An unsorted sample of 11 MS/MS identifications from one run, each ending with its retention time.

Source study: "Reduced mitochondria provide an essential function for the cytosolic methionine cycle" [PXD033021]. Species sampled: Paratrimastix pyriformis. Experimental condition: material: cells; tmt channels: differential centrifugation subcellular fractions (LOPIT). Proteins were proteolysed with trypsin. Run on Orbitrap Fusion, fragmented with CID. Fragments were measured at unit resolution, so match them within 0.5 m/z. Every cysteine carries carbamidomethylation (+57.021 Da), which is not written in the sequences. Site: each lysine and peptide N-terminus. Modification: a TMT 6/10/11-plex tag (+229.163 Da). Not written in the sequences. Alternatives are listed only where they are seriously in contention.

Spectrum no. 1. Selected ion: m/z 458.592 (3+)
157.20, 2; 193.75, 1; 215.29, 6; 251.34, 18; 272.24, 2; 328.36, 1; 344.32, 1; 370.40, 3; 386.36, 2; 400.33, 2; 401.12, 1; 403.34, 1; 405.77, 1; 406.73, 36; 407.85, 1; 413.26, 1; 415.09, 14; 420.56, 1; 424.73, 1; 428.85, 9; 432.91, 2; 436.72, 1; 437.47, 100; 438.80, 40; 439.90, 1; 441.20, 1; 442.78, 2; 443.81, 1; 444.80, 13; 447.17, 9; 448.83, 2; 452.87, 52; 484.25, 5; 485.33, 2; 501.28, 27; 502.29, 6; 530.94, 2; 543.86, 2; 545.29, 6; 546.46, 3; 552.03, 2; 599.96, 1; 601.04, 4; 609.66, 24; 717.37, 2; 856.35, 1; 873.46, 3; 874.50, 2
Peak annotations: 437.47 y7++, 452.87 precursor-H2O+++, 501.28 b2, 251.34 b2++, 502.29 b2 isotope, 484.25 b2-NH3, 873.46 y7, 552.03 b7++, 400.33 b5++, 485.33 b2-NH3 isotope, 874.50 y7 isotope
First choice: RDPSNFRPR
Confidence: 85%
Other possibilities: another sequence or form (15%)
RT (min): 33.8

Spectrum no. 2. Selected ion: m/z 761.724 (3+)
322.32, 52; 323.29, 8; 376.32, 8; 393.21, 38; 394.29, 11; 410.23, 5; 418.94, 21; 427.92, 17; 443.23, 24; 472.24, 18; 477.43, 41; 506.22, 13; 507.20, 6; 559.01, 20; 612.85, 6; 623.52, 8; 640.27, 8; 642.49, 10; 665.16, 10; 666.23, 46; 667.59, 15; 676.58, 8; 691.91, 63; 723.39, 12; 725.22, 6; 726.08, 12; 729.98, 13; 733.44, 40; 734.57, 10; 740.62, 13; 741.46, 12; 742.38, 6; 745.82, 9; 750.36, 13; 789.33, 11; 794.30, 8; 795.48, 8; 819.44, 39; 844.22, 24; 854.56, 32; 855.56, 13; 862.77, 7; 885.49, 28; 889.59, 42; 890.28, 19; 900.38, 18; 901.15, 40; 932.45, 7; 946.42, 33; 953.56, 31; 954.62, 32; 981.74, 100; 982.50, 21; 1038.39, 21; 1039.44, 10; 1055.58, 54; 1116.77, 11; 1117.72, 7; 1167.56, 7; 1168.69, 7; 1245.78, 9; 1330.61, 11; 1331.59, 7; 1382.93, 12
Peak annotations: 981.74 b15++, 322.32 y2, 666.23 y5, 889.59 b13++, 477.43 b7++, 393.21 y3, 946.42 b14++, 854.56 b6, 953.56 b7, 1038.39 y8, 559.01 b8++, 472.24 b2, 427.92 b6++, 506.22 y4, 855.56 b6 isotope, 723.39 b5-H2O, 1330.61 y10, 1116.77 b8, 394.29 y3 isotope, 1039.44 y8 isotope, 745.82 b11++, 1245.78 b9, 640.27 b4, 794.30 y6, 376.32 y3-NH3, 623.52 b9++, 1331.59 y10 isotope, 1167.56 y9, 1117.72 b8 isotope
First choice: EIPATIVYEDEQCLAFR
Confidence: 99%
RT (min): 131.9

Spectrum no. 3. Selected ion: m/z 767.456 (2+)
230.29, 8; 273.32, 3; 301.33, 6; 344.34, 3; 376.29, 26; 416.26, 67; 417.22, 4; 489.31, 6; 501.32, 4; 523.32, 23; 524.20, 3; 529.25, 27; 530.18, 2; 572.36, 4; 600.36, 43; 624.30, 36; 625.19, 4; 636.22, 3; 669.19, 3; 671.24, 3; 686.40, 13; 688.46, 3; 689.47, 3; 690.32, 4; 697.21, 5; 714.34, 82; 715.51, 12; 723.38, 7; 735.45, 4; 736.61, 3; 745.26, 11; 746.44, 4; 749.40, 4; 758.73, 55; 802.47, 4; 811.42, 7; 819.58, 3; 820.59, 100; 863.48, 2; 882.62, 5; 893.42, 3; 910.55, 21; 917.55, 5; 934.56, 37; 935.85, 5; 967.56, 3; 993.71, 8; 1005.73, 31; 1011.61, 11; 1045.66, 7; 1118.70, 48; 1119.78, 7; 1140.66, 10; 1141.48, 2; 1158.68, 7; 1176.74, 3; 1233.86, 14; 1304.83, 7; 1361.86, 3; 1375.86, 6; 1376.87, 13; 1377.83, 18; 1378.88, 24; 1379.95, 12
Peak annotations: 820.59 y5, 714.34 b5, 416.26 b2, 758.73 precursor-H2O++, 1118.70 y8, 600.36 b4, 934.56 y6, 624.30 y3, 1005.73 y7, 529.25 b3, 376.29 y1, 523.32 y2, 910.55 b7, 1233.86 y9, 686.40 a5, 715.51 b5 isotope, 1011.61 b8, 1140.66 b9-H2O, 993.71 b8-H2O, 1119.78 y8 isotope, 811.42 b6, 723.38 y4, 1158.68 b9, 301.33 b1, 917.55 y6-NH3, 882.62 a7, 625.19 y3 isotope, 501.32 a3, 802.47 y5-H2O, 417.22 b2 isotope, 572.36 a4, 273.32 a1, 524.20 y2 isotope, 893.42 b7-NH3, 530.18 b3 isotope, 1141.48 b9-H2O isotope
First choice: ADLANPVTFK
Confidence: 99%
RT (min): 103.6

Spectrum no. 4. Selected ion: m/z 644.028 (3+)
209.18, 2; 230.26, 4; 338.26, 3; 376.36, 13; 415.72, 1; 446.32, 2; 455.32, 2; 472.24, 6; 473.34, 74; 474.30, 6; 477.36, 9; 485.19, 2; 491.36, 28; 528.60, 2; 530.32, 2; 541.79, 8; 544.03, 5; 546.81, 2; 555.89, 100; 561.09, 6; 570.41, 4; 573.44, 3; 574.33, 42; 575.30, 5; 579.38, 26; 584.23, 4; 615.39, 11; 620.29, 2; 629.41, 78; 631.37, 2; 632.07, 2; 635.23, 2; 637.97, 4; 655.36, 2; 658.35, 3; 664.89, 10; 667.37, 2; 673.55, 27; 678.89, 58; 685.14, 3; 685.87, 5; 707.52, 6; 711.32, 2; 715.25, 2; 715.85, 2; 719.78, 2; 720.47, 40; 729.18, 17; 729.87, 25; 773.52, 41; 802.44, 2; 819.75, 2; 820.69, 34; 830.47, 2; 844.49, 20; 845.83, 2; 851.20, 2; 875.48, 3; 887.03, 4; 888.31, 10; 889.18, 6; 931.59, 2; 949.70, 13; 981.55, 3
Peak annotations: 555.89 b8++, 629.41 b9++, 473.34 y2, 678.89 b10++, 574.33 y3, 773.52 b5, 720.47 b11-H2O++, 820.69 y5, 491.36 b7++, 673.55 y4, 579.38 y8++, 729.87 b11++, 844.49 b6, 949.70 y6, 376.36 y1, 474.30 y2 isotope, 544.03 y7++, 575.30 y3 isotope, 981.55 b7, 658.35 b4, 931.59 y6-H2O
First choice: LVSEDAHEFVTPK
Confidence: 99%
RT (min): 90.0

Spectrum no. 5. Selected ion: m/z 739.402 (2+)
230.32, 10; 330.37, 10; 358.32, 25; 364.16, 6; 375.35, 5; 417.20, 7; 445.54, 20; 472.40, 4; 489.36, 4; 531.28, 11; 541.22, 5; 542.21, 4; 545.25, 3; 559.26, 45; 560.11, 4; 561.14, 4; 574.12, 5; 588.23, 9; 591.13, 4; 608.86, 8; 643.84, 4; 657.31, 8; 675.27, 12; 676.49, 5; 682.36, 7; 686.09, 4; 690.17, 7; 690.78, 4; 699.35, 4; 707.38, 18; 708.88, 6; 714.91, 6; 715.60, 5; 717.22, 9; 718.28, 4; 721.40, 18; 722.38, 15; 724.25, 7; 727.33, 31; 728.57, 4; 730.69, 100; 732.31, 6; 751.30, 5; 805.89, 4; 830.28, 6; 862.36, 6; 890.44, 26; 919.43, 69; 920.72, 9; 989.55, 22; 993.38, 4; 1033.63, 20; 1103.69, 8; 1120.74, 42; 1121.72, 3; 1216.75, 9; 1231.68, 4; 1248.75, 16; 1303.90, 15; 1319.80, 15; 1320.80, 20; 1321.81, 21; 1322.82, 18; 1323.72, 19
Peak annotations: 730.69 precursor-H2O++, 919.43 y8, 559.26 b3, 1120.74 y10, 727.33 b5, 890.44 b6, 358.32 b1, 989.55 b7, 1033.63 y9, 445.54 b2, 1303.90 b10, 531.28 a3, 330.37 a1, 588.23 y5, 1216.75 b9, 1103.69 b8, 417.20 a2, 751.30 y6, 541.22 b3-H2O, 375.35 y3, 489.36 y4, 472.40 y4-NH3, 560.11 b3 isotope, 699.35 a5, 1121.72 y10 isotope
First choice: QSNPAYVNLSR
Confidence: 99%
RT (min): 65.5

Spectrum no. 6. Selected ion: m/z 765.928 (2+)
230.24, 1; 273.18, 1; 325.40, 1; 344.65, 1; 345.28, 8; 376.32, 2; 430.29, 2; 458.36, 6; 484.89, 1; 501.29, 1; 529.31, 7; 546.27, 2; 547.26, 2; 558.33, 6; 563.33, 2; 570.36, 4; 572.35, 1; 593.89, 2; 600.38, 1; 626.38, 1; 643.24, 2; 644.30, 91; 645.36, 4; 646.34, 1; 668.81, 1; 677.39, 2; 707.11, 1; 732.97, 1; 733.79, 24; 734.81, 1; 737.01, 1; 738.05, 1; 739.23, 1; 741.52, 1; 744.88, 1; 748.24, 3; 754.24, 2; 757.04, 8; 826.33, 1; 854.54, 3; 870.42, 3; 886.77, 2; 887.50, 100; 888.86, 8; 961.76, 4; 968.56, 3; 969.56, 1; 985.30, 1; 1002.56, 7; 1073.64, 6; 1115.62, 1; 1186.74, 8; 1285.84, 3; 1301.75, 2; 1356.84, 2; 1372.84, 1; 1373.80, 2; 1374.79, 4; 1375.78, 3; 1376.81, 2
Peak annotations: 887.50 y8, 644.30 b4, 345.28 b1 or y3, 757.04 precursor-H2O++, 529.31 b3, 1002.56 y9, 1073.64 y10, 458.36 b2, 645.36 b4 isotope, 968.56 b7, 854.54 b6, 1285.84 b10, 1356.84 b11, 430.29 a2, 546.27 y5-NH3, 1115.62 b8, 969.56 b7 isotope
First choice: DLADPINFAVAR
Confidence: 99%
RT (min): 119.6

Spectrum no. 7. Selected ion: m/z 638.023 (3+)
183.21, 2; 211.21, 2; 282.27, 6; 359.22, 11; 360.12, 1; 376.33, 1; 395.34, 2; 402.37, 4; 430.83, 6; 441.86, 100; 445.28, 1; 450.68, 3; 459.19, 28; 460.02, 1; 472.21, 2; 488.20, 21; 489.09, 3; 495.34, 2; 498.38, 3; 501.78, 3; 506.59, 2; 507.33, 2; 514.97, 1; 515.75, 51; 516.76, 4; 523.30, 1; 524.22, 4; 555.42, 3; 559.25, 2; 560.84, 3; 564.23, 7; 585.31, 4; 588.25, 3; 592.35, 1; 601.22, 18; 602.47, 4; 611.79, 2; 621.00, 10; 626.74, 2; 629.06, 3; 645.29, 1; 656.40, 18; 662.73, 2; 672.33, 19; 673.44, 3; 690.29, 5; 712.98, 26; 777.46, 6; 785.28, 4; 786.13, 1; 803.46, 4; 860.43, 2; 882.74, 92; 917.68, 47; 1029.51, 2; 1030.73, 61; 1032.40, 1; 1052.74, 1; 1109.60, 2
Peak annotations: 441.86 y8++, 882.74 y8, 1030.73 b8, 515.75 b8++, 917.68 b7, 459.19 b7++, 712.98 b12++, 488.20 y4, 672.33 y6, 601.22 y5, 656.40 b11++, 359.22 y3, 621.00 b10++, 564.23 b9++, 777.46 b13++, 690.29 b4, 803.46 b5, 673.44 y6 isotope, 489.09 y4 isotope, 498.38 y9++, 860.43 b6, 559.25 b3, 360.12 y3 isotope
First choice: QNSMLGGLPIAIEPSR
Confidence: 99%
RT (min): 125.5

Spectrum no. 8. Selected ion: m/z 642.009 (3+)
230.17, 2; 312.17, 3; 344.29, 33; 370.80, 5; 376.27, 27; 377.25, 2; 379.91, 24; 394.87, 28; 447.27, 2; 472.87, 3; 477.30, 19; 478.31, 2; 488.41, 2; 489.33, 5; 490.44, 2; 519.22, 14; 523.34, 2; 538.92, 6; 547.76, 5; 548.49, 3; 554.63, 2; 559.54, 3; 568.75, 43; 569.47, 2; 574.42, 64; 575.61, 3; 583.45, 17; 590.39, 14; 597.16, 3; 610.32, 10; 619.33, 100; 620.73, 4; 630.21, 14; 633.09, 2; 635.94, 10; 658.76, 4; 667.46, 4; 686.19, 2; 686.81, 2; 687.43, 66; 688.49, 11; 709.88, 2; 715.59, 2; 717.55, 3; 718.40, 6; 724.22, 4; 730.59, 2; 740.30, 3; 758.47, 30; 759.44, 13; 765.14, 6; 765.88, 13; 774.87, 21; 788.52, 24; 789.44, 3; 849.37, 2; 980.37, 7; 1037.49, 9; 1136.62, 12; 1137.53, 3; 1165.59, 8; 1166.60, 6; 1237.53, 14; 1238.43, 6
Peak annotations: 619.33 b10++, 687.43 y4, 568.75 b9++, 344.29 y4++, 394.87 y5++, 376.27 y1, 788.52 y5, 774.87 b13++, 477.30 y2, 519.22 b8++, 1237.53 b10, 590.39 y3, 765.88 b13-H2O++, 1136.62 b9, 688.49 y4 isotope, 610.32 b10-H2O++, 635.94 precursor-H2O+++, 1037.49 b8, 980.37 b7, 718.40 b4-NH3, 1238.43 b10 isotope, 658.76 b11-H2O++, 1137.53 b9 isotope, 472.87 y7++, 789.44 y5 isotope, 377.25 y1 isotope, 849.37 b6, 478.31 y2 isotope
First choice: MMNEGGMGVTPITK
Confidence: 99%
RT (min): 103.3

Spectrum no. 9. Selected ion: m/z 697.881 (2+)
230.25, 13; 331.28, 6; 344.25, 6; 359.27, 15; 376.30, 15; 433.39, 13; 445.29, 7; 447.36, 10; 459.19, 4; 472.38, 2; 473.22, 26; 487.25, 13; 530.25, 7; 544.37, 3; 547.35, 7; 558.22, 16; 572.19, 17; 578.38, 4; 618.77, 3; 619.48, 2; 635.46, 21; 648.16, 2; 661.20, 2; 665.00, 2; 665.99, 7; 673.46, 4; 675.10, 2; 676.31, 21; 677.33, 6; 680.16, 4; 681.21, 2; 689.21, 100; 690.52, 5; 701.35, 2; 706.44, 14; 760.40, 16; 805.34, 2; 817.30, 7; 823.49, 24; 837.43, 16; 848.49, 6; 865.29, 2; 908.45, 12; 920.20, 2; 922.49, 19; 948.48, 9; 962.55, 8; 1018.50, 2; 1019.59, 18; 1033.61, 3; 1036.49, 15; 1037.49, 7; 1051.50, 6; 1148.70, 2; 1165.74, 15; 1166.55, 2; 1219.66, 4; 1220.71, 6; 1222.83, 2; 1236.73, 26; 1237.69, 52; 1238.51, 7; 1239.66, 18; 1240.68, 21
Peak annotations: 689.21 precursor-H2O++, 635.46 y4, 1019.59 b8, 760.40 b5, 837.43 y6, 558.22 b3, 1036.49 y8, 376.30 y1, 359.27 b1, 706.44 y5, 487.25 b2, 908.45 y7, 447.36 y2, 948.48 b7, 817.30 b6, 530.25 a3, 1037.49 y8 isotope, 331.28 a1, 578.38 y3, 1018.50 y8-H2O
First choice: EQAMAGMAK
Confidence: 99%
RT (min): 68.4

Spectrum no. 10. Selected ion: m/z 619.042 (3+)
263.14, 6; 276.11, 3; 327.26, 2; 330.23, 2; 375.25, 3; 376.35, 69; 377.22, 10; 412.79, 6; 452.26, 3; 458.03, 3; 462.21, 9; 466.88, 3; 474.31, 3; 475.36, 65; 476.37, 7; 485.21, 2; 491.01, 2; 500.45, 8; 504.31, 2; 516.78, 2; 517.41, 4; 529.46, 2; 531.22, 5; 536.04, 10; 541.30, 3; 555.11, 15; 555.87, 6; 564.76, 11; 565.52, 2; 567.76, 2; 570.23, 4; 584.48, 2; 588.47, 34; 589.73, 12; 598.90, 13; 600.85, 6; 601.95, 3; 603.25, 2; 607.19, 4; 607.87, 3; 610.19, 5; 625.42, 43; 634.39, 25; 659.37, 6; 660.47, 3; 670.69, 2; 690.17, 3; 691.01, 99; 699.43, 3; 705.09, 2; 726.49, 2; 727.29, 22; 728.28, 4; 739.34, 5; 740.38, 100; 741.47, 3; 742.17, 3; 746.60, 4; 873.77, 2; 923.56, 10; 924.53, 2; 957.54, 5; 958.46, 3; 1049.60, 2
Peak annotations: 740.38 b12++, 691.01 b11++, 376.35 y1, 475.36 y2, 625.42 b10-H2O++, 588.47 y3, 634.39 b10++, 727.29 b5 or y11++, 555.11 b8++, 598.90 b9++, 589.73 b9-H2O++, 564.76 y8++, 377.22 y1 isotope, 923.56 b7, 462.21 b7++, 476.37 y2 isotope, 412.79 b6++, 746.60 y5, 517.41 b3, 699.43 a5, 466.88 y6++, 924.53 b7 isotope
First choice: TADPLPVWSALVK
Confidence: 99%
RT (min): 142.6

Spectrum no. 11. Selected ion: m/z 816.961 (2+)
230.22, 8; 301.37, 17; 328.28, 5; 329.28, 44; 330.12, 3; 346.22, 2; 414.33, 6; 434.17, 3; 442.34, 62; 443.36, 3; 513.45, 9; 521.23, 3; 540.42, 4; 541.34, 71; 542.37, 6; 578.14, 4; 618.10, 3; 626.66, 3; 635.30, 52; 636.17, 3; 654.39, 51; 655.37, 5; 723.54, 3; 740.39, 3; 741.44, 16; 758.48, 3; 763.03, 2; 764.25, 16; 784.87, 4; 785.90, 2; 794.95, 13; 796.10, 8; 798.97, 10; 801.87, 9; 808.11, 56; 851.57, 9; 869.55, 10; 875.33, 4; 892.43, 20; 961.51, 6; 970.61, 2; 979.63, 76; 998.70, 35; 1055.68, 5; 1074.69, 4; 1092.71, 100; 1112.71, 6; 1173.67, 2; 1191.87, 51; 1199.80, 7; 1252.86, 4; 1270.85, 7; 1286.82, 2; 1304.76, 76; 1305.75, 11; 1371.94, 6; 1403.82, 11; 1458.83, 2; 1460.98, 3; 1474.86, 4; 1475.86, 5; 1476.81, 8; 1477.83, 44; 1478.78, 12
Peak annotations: 1092.71 y11, 979.63 y10, 1304.76 y13, 541.34 b3, 442.34 b2, 808.11 precursor-H2O++, 635.30 y7, 654.39 b4, 1191.87 y12, 329.28 b1, 998.70 b7, 892.43 y9, 301.37 a1, 741.44 b5, 764.25 y8, 1305.75 y13 isotope, 869.55 b6, 513.45 a3, 851.57 b6-H2O, 1270.85 b11, 1199.80 b10, 542.37 b3 isotope, 414.33 a2, 1112.71 b9, 1371.94 b12, 961.51 y10-H2O, 1055.68 b8, 655.37 b4 isotope, 578.14 y6, 875.33 y9-NH3, 1252.86 b11-H2O, 434.17 y4, 626.66 a4, 723.54 b5-H2O, 521.23 y5, 443.36 b2 isotope, 636.17 y7 isotope, 1286.82 y13-H2O, 1173.67 y12-H2O, 970.61 a7, 346.22 y3-NH3, 1458.83 b13
First choice: VLVLSQEGGSATSR
Confidence: 99%
RT (min): 84.4